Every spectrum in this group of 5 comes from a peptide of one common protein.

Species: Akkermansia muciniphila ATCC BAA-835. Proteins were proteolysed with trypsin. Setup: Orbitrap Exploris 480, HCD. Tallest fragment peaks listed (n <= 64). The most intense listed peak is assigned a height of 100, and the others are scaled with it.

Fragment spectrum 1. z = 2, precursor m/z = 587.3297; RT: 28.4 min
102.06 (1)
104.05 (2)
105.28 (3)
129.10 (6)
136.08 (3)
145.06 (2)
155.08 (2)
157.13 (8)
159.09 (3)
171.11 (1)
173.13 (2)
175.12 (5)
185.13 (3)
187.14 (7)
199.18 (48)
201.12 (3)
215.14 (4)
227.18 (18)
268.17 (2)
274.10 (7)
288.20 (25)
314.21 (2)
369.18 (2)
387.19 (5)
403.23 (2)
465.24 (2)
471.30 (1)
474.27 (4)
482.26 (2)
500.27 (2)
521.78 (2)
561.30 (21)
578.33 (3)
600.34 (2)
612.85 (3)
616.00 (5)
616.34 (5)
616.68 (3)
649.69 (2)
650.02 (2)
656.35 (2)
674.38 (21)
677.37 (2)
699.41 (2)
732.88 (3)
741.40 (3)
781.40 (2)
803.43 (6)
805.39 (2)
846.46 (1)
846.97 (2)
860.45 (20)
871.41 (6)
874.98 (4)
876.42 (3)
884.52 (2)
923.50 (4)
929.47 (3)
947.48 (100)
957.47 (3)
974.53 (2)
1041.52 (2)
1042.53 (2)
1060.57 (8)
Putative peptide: LLSGELSADLR
Conf.: very high
Peak identities:
  102.06 immonium E
  145.06 int(SG)
  173.13 int(LS-CO)
  175.12 y1
  199.18 a2
  201.12 int(LS)
  227.18 b2
  274.10 int(SGE)
  288.20 y2
  314.21 b3
  387.19 int(LSGE)
  403.23 y3
  465.24 y9-H2O++
  474.27 y4
  482.26 b5-H2O
  500.27 b5
  521.78 y10-H2O++
  561.30 y5
  578.33 precursor-H2O++
  674.38 y6
  803.43 y7
  860.45 y8
  929.47 y9-H2O
  947.48 y9
  1060.57 y10

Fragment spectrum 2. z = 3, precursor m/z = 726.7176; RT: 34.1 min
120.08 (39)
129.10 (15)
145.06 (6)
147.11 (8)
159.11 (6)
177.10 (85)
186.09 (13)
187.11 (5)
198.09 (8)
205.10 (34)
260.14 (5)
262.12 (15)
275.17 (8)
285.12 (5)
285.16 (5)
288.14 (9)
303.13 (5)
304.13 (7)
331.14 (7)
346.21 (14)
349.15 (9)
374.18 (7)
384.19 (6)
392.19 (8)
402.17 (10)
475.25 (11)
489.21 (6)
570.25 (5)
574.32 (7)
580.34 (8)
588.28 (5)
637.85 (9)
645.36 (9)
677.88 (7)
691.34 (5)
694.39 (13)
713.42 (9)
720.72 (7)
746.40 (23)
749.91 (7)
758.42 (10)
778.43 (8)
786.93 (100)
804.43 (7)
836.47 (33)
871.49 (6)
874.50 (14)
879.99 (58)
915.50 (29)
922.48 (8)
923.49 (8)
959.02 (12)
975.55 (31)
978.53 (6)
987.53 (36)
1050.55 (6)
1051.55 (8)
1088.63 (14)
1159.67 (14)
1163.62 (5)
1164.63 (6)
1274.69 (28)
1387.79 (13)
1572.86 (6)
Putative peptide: GFGSASVGQIDALTKTAVEAGAK
Conf.: very high
Peak identities:
  120.08 immonium F
  129.10 y1-H2O
  145.06 int(GS)
  147.11 y1
  159.11 int(SV-CO)
  177.10 a2
  186.09 int(GQ)
  187.11 int(SV)
  205.10 b2
  262.12 b3
  275.17 y3
  285.16 int(VGQ)
  303.13 int(GSAS)
  331.14 b4-H2O
  346.21 y4
  349.15 b4
  402.17 b5-H2O
  475.25 y5
  489.21 b6-H2O
  574.32 y6
  580.34 y12++
  588.28 b7-H2O
  637.85 y13++
  645.36 y7
  694.39 y14++
  720.72 precursor-H2O+++
  746.40 y8
  749.91 y15-NH3++
  758.42 y15++
  778.43 y16-NH3++
  786.93 y16++
  836.47 y17++
  874.50 y9
  879.99 y18++
  915.50 y19++
  959.02 y20++
  975.55 y10
  978.53 y21-H2O++
  987.53 y21++
  1088.63 y11
  1159.67 y12
  1274.69 y13
  1387.79 y14
  1572.86 y16

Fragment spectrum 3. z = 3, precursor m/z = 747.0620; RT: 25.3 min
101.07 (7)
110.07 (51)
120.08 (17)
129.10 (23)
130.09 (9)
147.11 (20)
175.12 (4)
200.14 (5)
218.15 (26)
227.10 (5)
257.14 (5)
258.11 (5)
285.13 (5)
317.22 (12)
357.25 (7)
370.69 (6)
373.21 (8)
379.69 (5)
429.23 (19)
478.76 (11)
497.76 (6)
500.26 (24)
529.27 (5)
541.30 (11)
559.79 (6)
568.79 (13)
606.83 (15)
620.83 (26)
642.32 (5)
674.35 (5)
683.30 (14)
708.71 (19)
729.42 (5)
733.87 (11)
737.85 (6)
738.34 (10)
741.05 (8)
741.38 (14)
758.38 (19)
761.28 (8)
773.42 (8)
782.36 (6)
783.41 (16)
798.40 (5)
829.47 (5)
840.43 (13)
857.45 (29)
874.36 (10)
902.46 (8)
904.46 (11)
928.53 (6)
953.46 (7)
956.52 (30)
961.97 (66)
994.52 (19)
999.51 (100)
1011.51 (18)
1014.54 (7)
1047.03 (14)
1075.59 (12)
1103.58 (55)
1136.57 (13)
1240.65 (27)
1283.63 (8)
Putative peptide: DRSGITQVVFHPEVNQDVAK
Conf.: high
Peak identities:
  101.07 immonium Q
  110.07 immonium H
  120.08 immonium F
  129.10 y1-H2O
  130.09 y1-NH3
  147.11 y1
  200.14 y2-H2O
  218.15 y2
  227.10 int(PE)
  257.14 int(FH-CO)
  285.13 int(FH)
  317.22 y3
  370.69 b7-H2O++
  379.69 b7++
  429.23 b8++
  478.76 b9++
  500.26 y9++
  529.27 b5
  559.79 y10-H2O++
  568.79 y10++
  620.83 b11++
  642.32 y11++
  674.35 y6
  683.30 int(PEVNQD)
  708.71 y19+++
  733.87 b13++
  741.05 precursor-H2O+++
  741.38 y13++
  758.38 b7
  773.42 y7
  783.41 b14++
  840.43 b15++
  857.45 b8
  902.46 y8
  904.46 b16++
  928.53 a9
  953.46 b17-NH3++
  956.52 b9
  961.97 b17++
  999.51 y9
  1011.51 b18++
  1047.03 b19++
  1075.59 a10
  1103.58 b10
  1136.57 y10
  1240.65 b11
  1283.63 y11

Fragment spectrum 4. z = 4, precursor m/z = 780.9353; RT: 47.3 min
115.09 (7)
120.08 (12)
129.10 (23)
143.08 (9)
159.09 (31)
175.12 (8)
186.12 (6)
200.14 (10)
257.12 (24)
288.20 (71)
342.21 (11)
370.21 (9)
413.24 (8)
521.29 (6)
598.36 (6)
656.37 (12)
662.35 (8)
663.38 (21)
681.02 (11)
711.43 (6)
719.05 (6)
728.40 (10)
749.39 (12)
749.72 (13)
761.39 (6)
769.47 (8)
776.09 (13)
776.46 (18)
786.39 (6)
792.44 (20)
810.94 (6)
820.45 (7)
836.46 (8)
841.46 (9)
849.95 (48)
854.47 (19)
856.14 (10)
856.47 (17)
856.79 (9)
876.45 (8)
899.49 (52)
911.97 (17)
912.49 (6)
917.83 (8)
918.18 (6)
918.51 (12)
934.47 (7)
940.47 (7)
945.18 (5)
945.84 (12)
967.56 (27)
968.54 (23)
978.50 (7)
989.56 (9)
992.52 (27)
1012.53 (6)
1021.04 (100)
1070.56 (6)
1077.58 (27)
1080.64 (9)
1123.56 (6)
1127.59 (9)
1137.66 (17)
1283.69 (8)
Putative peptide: AANIGKPTTLIGWVDSVRDHGGVIFIDLR
Conf.: high
Peak identities:
  115.09 a2
  120.08 immonium F
  143.08 b2
  159.09 immonium W
  175.12 y1
  186.12 int(GK)
  257.12 b3
  288.20 y2
  342.21 a4
  370.21 b4
  413.24 int(PTTL)
  663.38 y5
  681.02 y18+++
  749.39 b22+++
  776.46 y6
  792.44 y14++
  836.46 b9-H2O
  849.95 y15++
  854.47 b9
  856.14 y23+++
  856.47 y23+++ isotope
  899.49 y16++
  917.83 y25+++
  945.18 b27+++
  967.56 b10
  992.52 y17++
  1021.04 y18++
  1077.58 y19++
  1080.64 b11
  1137.66 b12
  1283.69 y23++

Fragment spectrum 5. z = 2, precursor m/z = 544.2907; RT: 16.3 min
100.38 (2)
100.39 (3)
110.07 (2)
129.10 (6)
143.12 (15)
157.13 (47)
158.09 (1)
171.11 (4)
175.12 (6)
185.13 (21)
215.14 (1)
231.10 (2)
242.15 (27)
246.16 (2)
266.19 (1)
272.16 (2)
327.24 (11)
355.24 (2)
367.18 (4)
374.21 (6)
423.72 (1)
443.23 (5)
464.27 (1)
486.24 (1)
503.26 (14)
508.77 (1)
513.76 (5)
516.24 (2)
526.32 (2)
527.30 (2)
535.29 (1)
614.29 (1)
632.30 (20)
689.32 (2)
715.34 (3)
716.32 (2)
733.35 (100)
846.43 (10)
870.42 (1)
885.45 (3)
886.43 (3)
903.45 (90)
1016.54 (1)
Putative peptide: ALGITEEQAR
Conf.: very high
Peak identities:
  143.12 int(LG-CO)
  157.13 a2
  158.09 y1-NH3
  171.11 int(LG)
  175.12 y1
  185.13 b2
  215.14 int(IT)
  231.10 int(TE)
  242.15 b3
  246.16 y2
  327.24 a4
  355.24 b4
  367.18 y6++
  374.21 y3
  423.72 y7++
  443.23 y8-H2O++
  503.26 y4
  508.77 y9++
  535.29 precursor-H2O++
  614.29 y5-H2O
  632.30 y5
  715.34 y6-H2O
  716.32 y6-NH3
  733.35 y6
  846.43 y7
  885.45 y8-H2O
  886.43 y8-NH3
  903.45 y8
  1016.54 y9

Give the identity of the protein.
Aspartate--tRNA(Asp/Asn) ligase (aspS, B2UKU7).

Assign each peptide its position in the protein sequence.
AANIGKPTTLIGWVDSVRDHGGVIFIDLR (14-42), DRSGITQVVFHPEVNQDVAK (43-62), GFGSASVGQIDALTKTAVEAGAK (334-356), LLSGELSADLR (468-478), ALGITEEQAR (510-519).

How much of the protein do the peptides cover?
Coverage = 93/597 residues = 16%.